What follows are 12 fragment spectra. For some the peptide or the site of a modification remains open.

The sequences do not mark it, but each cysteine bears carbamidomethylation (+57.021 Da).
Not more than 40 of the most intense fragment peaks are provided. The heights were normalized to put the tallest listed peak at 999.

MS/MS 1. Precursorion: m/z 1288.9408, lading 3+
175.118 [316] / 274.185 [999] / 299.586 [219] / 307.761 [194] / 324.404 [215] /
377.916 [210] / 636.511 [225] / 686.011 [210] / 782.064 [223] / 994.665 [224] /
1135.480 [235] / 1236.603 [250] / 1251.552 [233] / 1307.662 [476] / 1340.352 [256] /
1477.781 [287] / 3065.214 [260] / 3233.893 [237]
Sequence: MNPESENHNVVCTALSSNSTTIAVASSEFGGGILDVR at M+1
Confidence: 0.35
Not ruled out: MNPESENHNVVCTALSSN(deam)STTIAVASSEFGGGILDVR - 0.20
Peak assignments, taking the likeliest candidate: 175.118 is y1 | 274.185 is y2 | 1236.603 is y12 | 1251.552 is b11 | 1307.662 is y13 | 1477.781 is y15

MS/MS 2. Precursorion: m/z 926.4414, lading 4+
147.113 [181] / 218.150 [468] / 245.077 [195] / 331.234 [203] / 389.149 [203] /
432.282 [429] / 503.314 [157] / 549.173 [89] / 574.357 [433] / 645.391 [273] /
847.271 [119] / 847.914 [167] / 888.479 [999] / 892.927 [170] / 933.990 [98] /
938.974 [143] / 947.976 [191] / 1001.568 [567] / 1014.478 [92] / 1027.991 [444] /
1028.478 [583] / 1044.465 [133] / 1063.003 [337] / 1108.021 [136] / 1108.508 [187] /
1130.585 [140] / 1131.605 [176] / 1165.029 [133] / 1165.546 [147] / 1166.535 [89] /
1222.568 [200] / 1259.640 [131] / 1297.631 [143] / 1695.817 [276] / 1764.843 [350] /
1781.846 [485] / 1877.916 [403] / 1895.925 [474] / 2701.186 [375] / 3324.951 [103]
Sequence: KVETPTAMSSQHPSVNSLCCLDEELDQAAATLAK at M+1
Confidence: 0.95
Matched intensity: 69%; Cleavages seen: 17 of 33; Organism: Caenorhabditis elegans; Order taken from the database: K1-H12, P13-N16, L21-D22, D26-Q27
Peak assignments: 147.113 is y1 | 218.150 is y2 | 245.077 is internal DE | 331.234 is y3 | 389.149 is internal CLD | 432.282 is y4 | 503.314 is y5 | 574.357 is y6 | 645.391 is y7 | 847.914 is b16++ | 888.479 is y9 | 938.974 is b18-H2O++ | 947.976 is b18++ | 1001.568 is y10 | 1014.478 is b10-H2O | 1027.991 is b19++ | 1108.021 is b20++ | 1130.585 is y11 | 1259.640 is y12 | 1297.631 is b12 | 1764.843 is b17-NH3 | 1781.846 is b17 | 1877.916 is b18-NH3 | 2701.186 is b24

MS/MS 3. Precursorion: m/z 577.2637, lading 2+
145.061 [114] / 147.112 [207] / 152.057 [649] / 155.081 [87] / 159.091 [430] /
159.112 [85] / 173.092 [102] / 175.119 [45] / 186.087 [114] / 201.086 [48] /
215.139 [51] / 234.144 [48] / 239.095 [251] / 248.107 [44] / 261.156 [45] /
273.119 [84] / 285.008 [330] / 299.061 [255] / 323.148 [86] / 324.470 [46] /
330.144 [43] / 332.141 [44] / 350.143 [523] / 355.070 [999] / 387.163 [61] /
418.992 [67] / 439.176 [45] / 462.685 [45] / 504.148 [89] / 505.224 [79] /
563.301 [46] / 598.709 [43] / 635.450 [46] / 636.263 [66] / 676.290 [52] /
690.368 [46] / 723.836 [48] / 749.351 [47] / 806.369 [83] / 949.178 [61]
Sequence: EAFGIMDQ(deam)NK
Confidence: 0.70
Not ruled out: EAFGIMDQN(deam)K - 0.15
Peak assignments, taking the likeliest candidate: 147.112 is y1 | 173.092 is a2 | 201.086 is b2 | 261.156 is y2 | 330.144 is b3-H2O | 387.163 is b4-H2O | 505.224 is y4 | 636.263 is y5 | 749.351 is y6 | 806.369 is y7

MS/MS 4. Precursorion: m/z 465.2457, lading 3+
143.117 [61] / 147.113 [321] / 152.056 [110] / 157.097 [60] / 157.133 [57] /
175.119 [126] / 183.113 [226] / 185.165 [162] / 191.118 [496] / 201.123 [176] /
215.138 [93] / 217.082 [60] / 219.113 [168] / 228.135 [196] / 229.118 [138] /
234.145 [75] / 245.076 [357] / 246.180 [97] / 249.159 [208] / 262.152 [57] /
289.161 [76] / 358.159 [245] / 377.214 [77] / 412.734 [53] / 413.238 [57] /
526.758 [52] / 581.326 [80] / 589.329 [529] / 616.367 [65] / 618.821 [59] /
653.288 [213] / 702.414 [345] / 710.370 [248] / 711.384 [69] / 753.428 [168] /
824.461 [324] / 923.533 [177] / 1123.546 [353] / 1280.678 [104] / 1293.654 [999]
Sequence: VGIASIRDYENR at M+1
Confidence: 0.99
Matched intensity: 23%; Cleavages seen: 6 of 11; Organism: Caenorhabditis elegans; Order taken from the database: S5-E10
Peak assignments: 157.097 is b2 | 175.119 is y1 | 289.161 is y2 | 526.758 is y8++ | 618.821 is y10++ | 1123.546 is y9 | 1293.654 is y11

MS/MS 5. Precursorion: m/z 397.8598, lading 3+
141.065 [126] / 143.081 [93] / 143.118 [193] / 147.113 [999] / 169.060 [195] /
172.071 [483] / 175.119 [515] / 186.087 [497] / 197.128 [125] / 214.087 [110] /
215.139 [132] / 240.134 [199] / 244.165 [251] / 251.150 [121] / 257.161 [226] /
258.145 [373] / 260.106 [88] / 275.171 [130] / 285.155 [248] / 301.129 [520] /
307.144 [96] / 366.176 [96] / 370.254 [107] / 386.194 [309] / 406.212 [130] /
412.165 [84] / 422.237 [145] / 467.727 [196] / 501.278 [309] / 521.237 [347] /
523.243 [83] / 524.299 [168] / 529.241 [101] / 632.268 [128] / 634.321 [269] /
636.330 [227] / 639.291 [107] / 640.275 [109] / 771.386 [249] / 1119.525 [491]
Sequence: AGQYHIDMQK at M+1
Confidence: 0.99
Matched intensity: 43%; Cleavages seen: 8 of 9; Organism: Caenorhabditis elegans; Order taken from the database: G2-Q3
Peak assignments: 147.113 is y1 | 257.161 is y2-H2O | 258.145 is y2-NH3 | 275.171 is y2 | 366.176 is internal HID | 386.194 is y6++ | 406.212 is y3 | 467.727 is y7++ | 521.237 is y4 | 523.243 is y8-NH3++ | 529.241 is internal YHID | 634.321 is y5 | 771.386 is y6 | 1119.525 is y9

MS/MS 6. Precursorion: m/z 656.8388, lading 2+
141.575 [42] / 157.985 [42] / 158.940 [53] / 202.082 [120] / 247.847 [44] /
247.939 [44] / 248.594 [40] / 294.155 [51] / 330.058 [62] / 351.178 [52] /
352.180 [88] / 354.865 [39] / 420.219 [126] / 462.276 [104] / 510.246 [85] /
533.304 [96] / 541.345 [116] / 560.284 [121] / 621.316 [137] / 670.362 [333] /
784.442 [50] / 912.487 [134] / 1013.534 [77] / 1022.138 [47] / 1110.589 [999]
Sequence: SNPTELHISTGR at M+1
Confidence: 0.99
Matched intensity: 61%; Cleavages seen: 6 of 11; Order taken from the database: S1-N2, E5-L6, S9-R12
Peak assignments: 202.082 is b2 | 420.219 is y4 | 533.304 is y5 | 670.362 is y6 | 912.487 is y8 | 1013.534 is y9 | 1110.589 is y10

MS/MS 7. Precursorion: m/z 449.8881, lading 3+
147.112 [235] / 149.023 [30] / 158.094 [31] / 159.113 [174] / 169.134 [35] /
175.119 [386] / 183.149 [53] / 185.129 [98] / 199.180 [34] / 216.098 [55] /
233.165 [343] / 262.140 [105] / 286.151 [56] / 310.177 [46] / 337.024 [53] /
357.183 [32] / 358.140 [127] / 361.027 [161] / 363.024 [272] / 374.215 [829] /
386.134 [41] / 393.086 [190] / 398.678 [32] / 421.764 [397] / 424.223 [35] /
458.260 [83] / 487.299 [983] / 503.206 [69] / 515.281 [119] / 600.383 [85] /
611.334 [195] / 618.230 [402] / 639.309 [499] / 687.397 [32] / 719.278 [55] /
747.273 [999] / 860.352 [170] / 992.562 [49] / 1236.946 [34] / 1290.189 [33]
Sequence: DRACDELLAQR at M+1
Confidence: 0.99
Matched intensity: 54%; Cleavages seen: 6 of 10; Organism: Caenorhabditis elegans; Order taken from the database: D1-C4, A9-Q10
Peak assignments: 158.094 is y1-NH3 | 175.119 is y1 | 185.129 is internal LA | 286.151 is y2-NH3 | 374.215 is y3 | 487.299 is y4 | 503.206 is b4 | 600.383 is y5 | 618.230 is b5 | 719.278 is a6 | 747.273 is b6 | 860.352 is b7

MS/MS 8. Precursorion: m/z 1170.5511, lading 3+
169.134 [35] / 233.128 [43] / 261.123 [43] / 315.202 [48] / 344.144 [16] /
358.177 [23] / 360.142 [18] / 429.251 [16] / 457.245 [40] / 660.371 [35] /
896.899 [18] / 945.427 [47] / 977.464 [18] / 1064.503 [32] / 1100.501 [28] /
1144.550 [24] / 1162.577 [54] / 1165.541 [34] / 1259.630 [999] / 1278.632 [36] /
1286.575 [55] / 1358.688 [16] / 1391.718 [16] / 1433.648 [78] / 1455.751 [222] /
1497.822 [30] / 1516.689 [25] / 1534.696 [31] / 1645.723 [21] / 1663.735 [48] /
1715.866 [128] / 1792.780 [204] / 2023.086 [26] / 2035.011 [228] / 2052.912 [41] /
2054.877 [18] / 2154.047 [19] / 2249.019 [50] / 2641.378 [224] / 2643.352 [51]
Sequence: FSATQALDHEWFTEEPYPVPPEEFPTFPAK at M+2
Confidence: 0.90
Matched intensity: 73%; Cleavages seen: 13 of 29; Organism: Caenorhabditis elegans; Order taken from the database: F1-E10, P21-F24, P25-F27, P28-K30
Peak assignments: 233.128 is internal PY-CO | 261.123 is internal PY | 315.202 is y3 | 358.177 is internal PYP | 360.142 is internal TEE | 457.245 is internal PYPV | 660.371 is y6 | 896.899 is b15++ | 945.427 is b16++ | 1100.501 is b10 | 1162.577 is y10 | 1259.630 is y11 | 1286.575 is b11 | 1358.688 is y12 | 1433.648 is b12 | 1455.751 is y13 | 1516.689 is b13-H2O | 1534.696 is b13 | 1663.735 is b14 | 1715.866 is y15 | 1792.780 is b15 | 2052.912 is b17 | 2249.019 is b19

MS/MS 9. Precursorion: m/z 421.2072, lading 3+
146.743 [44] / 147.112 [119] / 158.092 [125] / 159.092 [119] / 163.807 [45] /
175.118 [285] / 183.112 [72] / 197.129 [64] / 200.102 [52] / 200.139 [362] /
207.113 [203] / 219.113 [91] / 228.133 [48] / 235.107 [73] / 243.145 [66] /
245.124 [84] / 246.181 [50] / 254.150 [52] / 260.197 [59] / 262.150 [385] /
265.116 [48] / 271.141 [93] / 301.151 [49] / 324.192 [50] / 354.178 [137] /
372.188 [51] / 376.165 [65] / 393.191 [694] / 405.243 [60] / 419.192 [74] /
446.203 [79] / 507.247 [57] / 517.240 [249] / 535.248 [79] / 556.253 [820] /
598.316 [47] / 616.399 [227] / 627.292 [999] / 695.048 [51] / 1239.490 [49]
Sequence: YTAGAAVAYMSR at M+1
Confidence: 0.99
Matched intensity: 69%; Cleavages seen: 7 of 11; Organism: Caenorhabditis elegans; Order taken from the database: Y1-T2, A3-A6
Peak assignments: 158.092 is y1-NH3 | 175.118 is y1 | 200.102 is internal AGA | 207.113 is internal AY-CO | 235.107 is internal AY | 245.124 is y2-NH3 | 262.150 is y2 | 265.116 is b2 | 271.141 is internal AGAA | 301.151 is internal TAGA | 376.165 is y3-NH3 | 393.191 is y3 | 446.203 is b5-H2O | 517.240 is b6-H2O | 535.248 is b6 | 556.253 is y4 | 627.292 is y5

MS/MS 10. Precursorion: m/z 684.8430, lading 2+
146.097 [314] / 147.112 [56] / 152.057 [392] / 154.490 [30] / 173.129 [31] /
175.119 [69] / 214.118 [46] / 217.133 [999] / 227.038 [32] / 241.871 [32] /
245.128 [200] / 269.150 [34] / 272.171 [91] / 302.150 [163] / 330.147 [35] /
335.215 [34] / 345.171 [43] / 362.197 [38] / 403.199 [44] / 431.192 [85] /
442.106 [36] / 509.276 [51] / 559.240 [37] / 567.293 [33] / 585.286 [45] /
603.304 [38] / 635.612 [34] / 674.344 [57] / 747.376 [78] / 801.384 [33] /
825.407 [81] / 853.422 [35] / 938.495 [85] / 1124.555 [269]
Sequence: (+26)-AFGELSQTFQSK
Confidence: 0.85
Mass error: -0.5 ppm; Matched intensity: 57%; Cleavages seen: 7 of 11; Order taken from the database: A1-F2, S6-T8, Q10-S11
Peak assignments: 147.112 is y1 | 217.133 is a2 | 245.128 is b2 | 302.150 is b3 | 345.171 is y3-NH3 | 362.197 is y3 | 403.199 is a4 | 431.192 is b4 | 509.276 is y4 | 825.407 is y7 | 938.495 is y8 | 1124.555 is y10

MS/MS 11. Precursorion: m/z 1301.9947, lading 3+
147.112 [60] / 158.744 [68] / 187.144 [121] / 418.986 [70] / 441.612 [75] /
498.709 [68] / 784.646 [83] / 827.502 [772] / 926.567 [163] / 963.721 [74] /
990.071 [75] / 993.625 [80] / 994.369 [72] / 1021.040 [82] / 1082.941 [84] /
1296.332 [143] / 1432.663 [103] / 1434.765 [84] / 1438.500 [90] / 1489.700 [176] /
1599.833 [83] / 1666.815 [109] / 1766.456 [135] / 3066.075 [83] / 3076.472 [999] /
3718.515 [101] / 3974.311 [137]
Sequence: TLYDNVDVVTIRENTEGEYSGIEHEIVPGVVQSIK at M+1
Confidence: 0.50
Not ruled out: TLYDNVDVVTIREN(deam)TEGEYSGIEHEIVPGVVQSIK - 0.05
Peak assignments, taking the likeliest candidate: 147.112 is y1 | 187.144 is a2 | 827.502 is y8 | 926.567 is y9 | 1021.040 is y19++ | 1432.663 is b25++ | 3076.472 is b27

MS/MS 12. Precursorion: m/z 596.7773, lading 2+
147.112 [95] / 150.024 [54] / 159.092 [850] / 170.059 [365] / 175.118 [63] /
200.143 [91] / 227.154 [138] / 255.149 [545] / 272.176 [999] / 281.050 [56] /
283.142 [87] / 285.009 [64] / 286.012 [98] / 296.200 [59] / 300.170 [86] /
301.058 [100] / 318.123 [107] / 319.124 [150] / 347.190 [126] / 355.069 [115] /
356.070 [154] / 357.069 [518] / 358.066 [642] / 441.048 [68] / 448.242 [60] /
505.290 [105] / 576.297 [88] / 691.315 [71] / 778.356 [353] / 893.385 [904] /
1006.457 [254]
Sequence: WLDSN(deam)QTAEK
Confidence: 0.90
Not ruled out: WLDSNQ(deam)TAEK - 0.05
Mass error: -0.6 ppm; Matched intensity: 52%; Cleavages seen: 8 of 9; Organism: Caenorhabditis elegans; Order taken from the database: A8-E9
Peak assignments, taking the likeliest candidate: 147.112 is y1 | 159.092 is immonium W | 272.176 is a2 | 300.170 is b2 | 347.190 is y3 | 448.242 is y4 | 576.297 is y5 | 691.315 is y6 | 778.356 is y7 | 893.385 is y8 | 1006.457 is y9

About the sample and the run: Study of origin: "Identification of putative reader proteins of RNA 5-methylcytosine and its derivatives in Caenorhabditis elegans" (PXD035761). Source organism: Caenorhabditis elegans. RNA pulldown study to find proteins that read 5-methylcytosine (m5C) and its oxidised derivatives (hm5C, hm5Cm, f5C) in C. elegans. Biotinylated RNA baits carrying modified cytosines in single-strand, double-strand and loop contexts were incubated with whole-worm lysates from gravid adults, with beads-only and unmodified-C baits as controls, in biological triplicate. Digestion was done with trypsin. MS used: Q Exactive. Fragment m/z values are singly charged equivalents where a charge could be assigned, and as recorded otherwise.